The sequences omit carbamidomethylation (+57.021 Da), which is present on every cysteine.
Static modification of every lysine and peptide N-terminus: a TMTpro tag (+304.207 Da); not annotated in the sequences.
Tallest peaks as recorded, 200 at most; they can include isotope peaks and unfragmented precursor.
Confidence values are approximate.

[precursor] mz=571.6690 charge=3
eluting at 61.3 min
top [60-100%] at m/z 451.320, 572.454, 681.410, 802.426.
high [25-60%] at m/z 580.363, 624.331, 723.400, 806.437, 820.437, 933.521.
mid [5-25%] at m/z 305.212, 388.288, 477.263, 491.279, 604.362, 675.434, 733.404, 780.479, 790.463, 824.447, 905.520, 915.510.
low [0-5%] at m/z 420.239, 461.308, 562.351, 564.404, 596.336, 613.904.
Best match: ADIESLVTEK (confidence 99%)
Theoretical neutral mass: 1711.9853 Da | Matched intensity: 64% | Bond coverage: 8 of 9 | Protein match: Golgin subfamily A member 4 (GOLGA4, Q13439) | Organism: Homo sapiens | Observed mass: 1711.985 Da | Residues whose order the peaks leave open: A1-D2
Explained peaks:
681.410 → y3
802.426 → b5-H2O
451.320 → y1
820.437 → b5
580.363 → y2
933.521 → b6
604.362 → b3
491.279 → b2
780.479 → y4
733.404 → b4
305.212 → whole tag
915.510 → b6-H2O
905.520 → a6
562.351 → y2-H2O

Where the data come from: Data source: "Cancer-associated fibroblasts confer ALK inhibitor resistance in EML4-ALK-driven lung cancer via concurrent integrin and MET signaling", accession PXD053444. The sample under study is from Homo sapiens. Experimental condition: run type: fraction series; extract: whole proteome (no phospho-enrichment); tmt channels: vehicle (DMSO) or ALK inhibitor (AL1), monoculture or coculture with fibroblasts, 4 replicates each; fraction: 12. Protease for the digest: trypsin. Source instrument: Q Exactive.